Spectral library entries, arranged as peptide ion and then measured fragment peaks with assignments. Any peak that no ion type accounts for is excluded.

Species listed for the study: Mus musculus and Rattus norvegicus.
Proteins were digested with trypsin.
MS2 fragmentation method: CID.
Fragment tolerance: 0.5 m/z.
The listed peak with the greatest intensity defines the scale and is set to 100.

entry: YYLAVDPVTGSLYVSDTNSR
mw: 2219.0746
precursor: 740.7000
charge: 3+
peaks:
  299.10: 12  # a2
  327.17: 12  # b2
  471.35: 8  # y8^2+
  477.27: 15  # y4
  511.28: 10  # b4
  592.29: 43  # y5
  593.25: 8  # y5 iso1
  610.36: 51  # b5
  611.32: 11  # b5 iso1
  661.30: 14  # y6-18
  679.33: 100  # y6
  680.36: 20  # y6 iso1
  700.12: 10  # y13^2+
  771.60: 20  # b14^2+
  778.39: 58  # y7
  779.37: 15  # y7 iso1
  806.03: 51  # y15^2+
  855.35: 14  # y16^2+
  891.14: 23  # y17^2+
  921.43: 14  # b8
  941.47: 54  # y8
  942.53: 16  # y8 iso1
  947.76: 59  # y18^2+
  1148.57: 17  # b11-18
  1149.65: 9  # b11-18 iso1
  1279.75: 24  # b12
  1280.67: 11  # b12 iso1
Certainty: very high

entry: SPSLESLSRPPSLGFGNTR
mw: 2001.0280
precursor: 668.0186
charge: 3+
peaks:
  479.40: 4  # b9^2+
  514.30: 7  # b5
  523.44: 23  # y10^2+
  594.51: 4  # y5
  639.11: 11  # y18^3+
  645.00: 35  # y12^2+
  701.56: 28  # y13^2+
  745.11: 87  # y14^2+
  800.69: 14  # y15-18^2+
  809.68: 100  # y15^2+
  866.24: 28  # y16^2+
  909.78: 42  # y17^2+
  948.62: 3  # y9
  957.59: 8  # b9
  1045.59: 9  # y10
  1046.60: 5  # y10 iso1
Certainty: very high

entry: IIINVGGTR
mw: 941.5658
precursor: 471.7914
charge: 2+
peaks:
  199.12: 21  # a2
  227.12: 24  # b2
  333.20: 4  # y3
  340.28: 6  # b3
  358.70: 30  # y7^2+
  390.24: 37  # y4
  437.34: 4  # b4-17
  489.20: 12  # y5
  536.36: 7  # b5-17
  553.48: 15  # b5
  554.54: 2  # b5 iso1
  603.35: 29  # y6
  698.43: 2  # y7-18
  699.38: 3  # y7-17
  716.42: 100  # y7
  829.51: 3  # y8
Certainty: very high